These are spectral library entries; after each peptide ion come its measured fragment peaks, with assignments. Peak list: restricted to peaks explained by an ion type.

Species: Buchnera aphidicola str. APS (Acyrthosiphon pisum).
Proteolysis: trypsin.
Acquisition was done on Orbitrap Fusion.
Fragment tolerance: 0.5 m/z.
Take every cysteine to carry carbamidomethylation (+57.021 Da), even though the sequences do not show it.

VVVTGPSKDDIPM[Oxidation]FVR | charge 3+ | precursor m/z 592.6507
119.97(774) immonium F
157.18(148) y1-H2O
171.12(999) a2
175.15(337) y1
199.12(756) b2
298.19(180) b3
333.34(407) y5++
456.44(161) b5
568.23(184) y4
661.22(220) y11++
665.38(414) y5
666.57(231) y5 isotope
689.67(432) y12++
740.14(430) y13++
789.56(589) y14++
Posterior probability: 99%

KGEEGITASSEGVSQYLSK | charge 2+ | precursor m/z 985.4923
129.11(364) y1-H2O
136.10(410) immonium Y
147.18(275) y1
216.16(236) y2-H2O
234.16(635) y2
315.27(240) b3
347.35(287) y3
444.36(246) b4
501.35(323) b5
510.29(391) y4
574.01(250) b12++
586.31(408) a6
614.44(999) b6
687.52(274) a7
715.23(347) b7
725.35(490) y6
726.48(257) y6 isotope
768.33(243) b8-H2O
786.53(391) b8
873.59(244) b9
1089.64(227) b11
1097.68(285) y10
1146.62(331) b12
1184.56(364) y11
1245.74(339) b13
1255.69(359) y12
1356.78(303) y13
1357.83(239) y13 isotope
Posterior probability: 99%

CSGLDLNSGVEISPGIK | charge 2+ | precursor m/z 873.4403
129.08(465) y1-H2O
147.15(635) y1
248.11(474) b2
305.12(617) b3
414.33(999) y4
415.39(320) y4 isotope
501.31(906) y5
533.27(457) b5
614.54(442) y6
899.59(553) y9
900.67(375) y9 isotope
986.68(398) y10
1100.73(472) y11
1328.76(441) y13
Posterior probability: 99%

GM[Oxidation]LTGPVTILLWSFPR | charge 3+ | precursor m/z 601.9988
158.99(438) immonium W
175.16(303) y1
506.21(999) y4
692.33(793) y5
693.36(313) y5 isotope
805.54(493) y6
886.51(329) b9
918.59(426) y7
Posterior probability: 99%